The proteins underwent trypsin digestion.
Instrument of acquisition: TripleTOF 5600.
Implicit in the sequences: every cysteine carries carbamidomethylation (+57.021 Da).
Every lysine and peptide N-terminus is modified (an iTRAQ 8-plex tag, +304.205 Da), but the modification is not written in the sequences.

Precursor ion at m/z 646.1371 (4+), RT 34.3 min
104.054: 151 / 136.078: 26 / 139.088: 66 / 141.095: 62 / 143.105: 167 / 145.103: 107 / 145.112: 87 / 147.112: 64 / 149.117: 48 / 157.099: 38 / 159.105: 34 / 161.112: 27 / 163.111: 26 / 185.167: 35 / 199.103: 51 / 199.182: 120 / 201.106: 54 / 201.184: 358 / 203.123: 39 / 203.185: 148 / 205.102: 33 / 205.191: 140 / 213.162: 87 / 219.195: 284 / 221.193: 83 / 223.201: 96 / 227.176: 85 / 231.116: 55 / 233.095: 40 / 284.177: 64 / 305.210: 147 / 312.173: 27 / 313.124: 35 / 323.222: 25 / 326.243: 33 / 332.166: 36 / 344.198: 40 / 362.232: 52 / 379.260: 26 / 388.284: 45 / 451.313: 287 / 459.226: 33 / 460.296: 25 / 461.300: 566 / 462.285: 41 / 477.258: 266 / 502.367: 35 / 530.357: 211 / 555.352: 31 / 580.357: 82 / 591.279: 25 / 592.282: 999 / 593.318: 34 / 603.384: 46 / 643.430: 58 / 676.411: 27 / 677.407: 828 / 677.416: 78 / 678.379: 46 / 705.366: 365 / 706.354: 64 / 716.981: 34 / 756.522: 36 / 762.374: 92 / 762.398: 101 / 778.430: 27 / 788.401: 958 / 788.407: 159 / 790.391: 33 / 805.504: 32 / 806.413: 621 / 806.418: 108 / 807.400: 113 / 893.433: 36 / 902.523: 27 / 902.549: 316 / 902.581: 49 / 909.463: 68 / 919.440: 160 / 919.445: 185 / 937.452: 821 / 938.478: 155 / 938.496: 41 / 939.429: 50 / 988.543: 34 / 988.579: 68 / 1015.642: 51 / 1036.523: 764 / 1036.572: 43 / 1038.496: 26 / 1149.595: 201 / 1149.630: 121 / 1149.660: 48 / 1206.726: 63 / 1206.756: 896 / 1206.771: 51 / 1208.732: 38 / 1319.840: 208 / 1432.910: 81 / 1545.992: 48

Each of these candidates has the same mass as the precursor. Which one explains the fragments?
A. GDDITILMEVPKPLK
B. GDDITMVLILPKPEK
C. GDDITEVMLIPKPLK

Candidate B: GDDITMVLILPKPEK.

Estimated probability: 99%
Fragment annotation:
b3 592.282
b6 937.452
b7 1036.523
b4 705.366
y1 451.313
b2 477.258
y6 1319.840
b6-H2O 919.445
b5-H2O 788.407
imm. M 104.054
tag ion 305.210
b8 1149.630
b5 806.418
y2 580.357
y7 1432.910
y3 677.416
a6 909.463
b1 362.232
y5 1206.771
y8 1545.992
int MVL 344.198
int ILPK 756.522
y7++ 716.981
int VLI 326.243
y4++ 555.352